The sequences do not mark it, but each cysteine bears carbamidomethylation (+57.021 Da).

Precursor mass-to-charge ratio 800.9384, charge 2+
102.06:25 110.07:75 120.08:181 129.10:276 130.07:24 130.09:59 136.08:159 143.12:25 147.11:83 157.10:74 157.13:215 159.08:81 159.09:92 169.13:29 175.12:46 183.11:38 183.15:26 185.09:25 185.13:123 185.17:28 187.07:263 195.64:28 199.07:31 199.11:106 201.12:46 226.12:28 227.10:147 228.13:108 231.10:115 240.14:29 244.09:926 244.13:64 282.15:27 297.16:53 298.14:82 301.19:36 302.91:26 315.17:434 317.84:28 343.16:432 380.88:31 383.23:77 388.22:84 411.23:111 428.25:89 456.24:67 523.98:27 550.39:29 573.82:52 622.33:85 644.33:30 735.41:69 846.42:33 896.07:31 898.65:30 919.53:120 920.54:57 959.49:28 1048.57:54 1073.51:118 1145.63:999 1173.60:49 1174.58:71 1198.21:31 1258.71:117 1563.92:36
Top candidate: DAGVLPEALLNYLGR
Probability correct: 0.99
Not ruled out: none found
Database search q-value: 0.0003
Observed mass: 1599.862 Da
Order not shown by the fragments: D1-A2, A8-L9, N11-G14
What each peak is: 102.06 -> imm E; 129.10 -> int. GV-CO; 136.08 -> imm Y; 157.10 -> int. GV; 157.13 -> int. AL-CO; 159.08 -> a2; 175.12 -> y1; 185.13 -> int. AL; 187.07 -> b2; 199.11 -> int. PE-CO; 227.10 -> int. PE; 228.13 -> int. LN; 244.09 -> b3; 298.14 -> int. PEA; 315.17 -> a4; 343.16 -> b4; 411.23 -> int. LPEA; 428.25 -> a5; 456.24 -> b5; 622.33 -> y5; 735.41 -> y6; 919.53 -> y8; 1048.57 -> y9; 1145.63 -> y10; 1258.71 -> y11

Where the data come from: Digest: trypsin. The instrument used was Q Exactive. These are deconvoluted peaks, so an ion of higher charge, the precursor included, can appear at its 1+ m/z.